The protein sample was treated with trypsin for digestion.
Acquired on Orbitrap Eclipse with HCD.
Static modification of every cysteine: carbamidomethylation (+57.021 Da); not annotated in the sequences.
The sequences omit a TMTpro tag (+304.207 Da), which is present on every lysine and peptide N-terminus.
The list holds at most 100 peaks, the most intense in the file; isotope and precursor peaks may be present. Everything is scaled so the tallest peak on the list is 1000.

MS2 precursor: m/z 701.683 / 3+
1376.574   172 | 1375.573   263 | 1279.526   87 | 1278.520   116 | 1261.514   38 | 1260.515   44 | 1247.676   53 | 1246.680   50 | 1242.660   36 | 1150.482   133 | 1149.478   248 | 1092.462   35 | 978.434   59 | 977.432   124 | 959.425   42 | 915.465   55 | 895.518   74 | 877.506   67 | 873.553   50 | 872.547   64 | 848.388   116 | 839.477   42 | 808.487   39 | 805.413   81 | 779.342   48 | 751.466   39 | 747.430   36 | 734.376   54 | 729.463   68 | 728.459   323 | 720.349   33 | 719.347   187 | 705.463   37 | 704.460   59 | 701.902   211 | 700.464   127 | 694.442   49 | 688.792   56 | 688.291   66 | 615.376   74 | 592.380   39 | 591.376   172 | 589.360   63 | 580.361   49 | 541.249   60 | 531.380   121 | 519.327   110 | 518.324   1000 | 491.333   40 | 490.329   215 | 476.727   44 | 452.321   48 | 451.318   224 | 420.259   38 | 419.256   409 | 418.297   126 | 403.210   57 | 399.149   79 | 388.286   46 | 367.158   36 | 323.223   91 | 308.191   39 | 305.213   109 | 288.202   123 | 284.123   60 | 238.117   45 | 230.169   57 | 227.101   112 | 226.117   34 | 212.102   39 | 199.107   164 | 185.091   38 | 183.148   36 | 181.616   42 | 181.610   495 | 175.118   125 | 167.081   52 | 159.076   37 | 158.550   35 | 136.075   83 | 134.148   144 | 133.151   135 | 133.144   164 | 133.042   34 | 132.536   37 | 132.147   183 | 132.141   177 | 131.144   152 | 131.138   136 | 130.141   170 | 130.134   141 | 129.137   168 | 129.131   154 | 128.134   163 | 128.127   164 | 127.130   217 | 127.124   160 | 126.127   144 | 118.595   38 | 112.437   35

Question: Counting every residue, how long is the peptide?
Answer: Number of residues: 16.

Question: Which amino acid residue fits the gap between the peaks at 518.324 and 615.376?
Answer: The gap equals 97.052 and corresponds to proline (P), which has a residue mass of 97.053.

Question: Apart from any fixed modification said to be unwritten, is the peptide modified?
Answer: No modification to report.

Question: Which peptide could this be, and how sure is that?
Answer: NVPIPEGDEEGNMELR
Confidence in the match: confident

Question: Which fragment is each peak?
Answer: 126.127 -> tag reporter; 127.124 -> tag reporter; 127.130 -> tag reporter; 128.127 -> tag reporter; 128.134 -> tag reporter; 129.131 -> tag reporter; 129.137 -> tag reporter; 130.134 -> tag reporter; 130.141 -> tag reporter; 131.138 -> tag reporter; 131.144 -> tag reporter; 132.141 -> tag reporter; 132.147 -> tag reporter; 133.144 -> tag reporter; 133.151 -> tag reporter; 134.148 -> tag reporter; 175.118 -> y1; 199.107 -> internal PE-CO; 227.101 -> internal PE; 284.123 -> internal PEG; 288.202 -> y2; 305.213 -> whole tag; 399.149 -> internal PEGD; 419.256 -> b1; 420.259 -> b1 isotope; 490.329 -> a2; 491.333 -> a2 isotope; 518.324 -> b2; 519.327 -> b2 isotope; 615.376 -> b3; 688.291 -> y12++; 688.792 -> y12++ isotope; 700.464 -> a4; 719.347 -> y6; 720.349 -> y6 isotope; 728.459 -> b4; 729.463 -> b4 isotope; 808.487 -> b5-NH3; 848.388 -> y7; 959.425 -> y8-H2O; 977.432 -> y8; 978.434 -> y8 isotope; 1092.462 -> y9; 1149.478 -> y10; 1150.482 -> y10 isotope; 1260.515 -> y11-H2O; 1261.514 -> y11-H2O isotope; 1278.520 -> y11; 1279.526 -> y11 isotope; 1375.573 -> y12; 1376.574 -> y12 isotope